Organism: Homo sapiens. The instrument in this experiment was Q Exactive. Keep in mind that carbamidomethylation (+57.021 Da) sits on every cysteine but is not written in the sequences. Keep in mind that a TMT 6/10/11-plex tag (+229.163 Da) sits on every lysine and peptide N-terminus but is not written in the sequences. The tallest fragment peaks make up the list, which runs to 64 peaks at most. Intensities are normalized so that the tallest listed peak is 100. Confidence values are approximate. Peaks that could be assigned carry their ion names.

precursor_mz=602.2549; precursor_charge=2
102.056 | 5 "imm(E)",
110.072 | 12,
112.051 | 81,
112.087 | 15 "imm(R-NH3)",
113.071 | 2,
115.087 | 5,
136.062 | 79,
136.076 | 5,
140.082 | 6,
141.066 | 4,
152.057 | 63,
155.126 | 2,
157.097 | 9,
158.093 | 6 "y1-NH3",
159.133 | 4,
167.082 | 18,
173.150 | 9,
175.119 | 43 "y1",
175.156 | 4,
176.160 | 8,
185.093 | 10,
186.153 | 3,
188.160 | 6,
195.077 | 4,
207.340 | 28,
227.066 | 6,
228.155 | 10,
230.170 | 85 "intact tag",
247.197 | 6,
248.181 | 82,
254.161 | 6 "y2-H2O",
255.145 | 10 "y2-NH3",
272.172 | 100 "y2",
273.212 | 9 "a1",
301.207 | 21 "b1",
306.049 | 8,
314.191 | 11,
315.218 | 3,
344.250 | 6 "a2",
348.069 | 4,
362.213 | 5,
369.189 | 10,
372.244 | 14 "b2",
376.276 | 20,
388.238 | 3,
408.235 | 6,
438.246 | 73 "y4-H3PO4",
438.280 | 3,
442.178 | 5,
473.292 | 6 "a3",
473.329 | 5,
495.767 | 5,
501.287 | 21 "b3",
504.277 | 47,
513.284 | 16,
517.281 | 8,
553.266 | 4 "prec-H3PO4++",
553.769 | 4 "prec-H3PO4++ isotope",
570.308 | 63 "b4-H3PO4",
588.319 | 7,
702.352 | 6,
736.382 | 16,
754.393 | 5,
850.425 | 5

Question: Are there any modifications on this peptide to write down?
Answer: Yes, it bears phosphorylation on S4 and phosphorylation on S6.

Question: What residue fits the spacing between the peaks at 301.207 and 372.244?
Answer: A gap of 71.037 fits alanine (A), residue mass 71.037.

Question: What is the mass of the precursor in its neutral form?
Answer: Subtract 1.00728 from the m/z and multiply the result by 2: 1202.495 Da.

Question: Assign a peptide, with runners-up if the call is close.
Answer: AAES[Phospho]PS[Phospho]PR [0.99]

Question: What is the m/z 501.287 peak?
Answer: That's b3 at m/z 501.287, in other words the first 3 residues (AAE), charge 1+.

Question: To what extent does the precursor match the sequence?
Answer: With a calculated m/z of 602.2541, the error comes to +1.3 ppm.

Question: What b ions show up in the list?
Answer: b1, b2 and b3.

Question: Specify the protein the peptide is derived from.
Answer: Uncharacterized protein KIAA1671 (KIAA1671, Q9BY89), residues 399 to 406.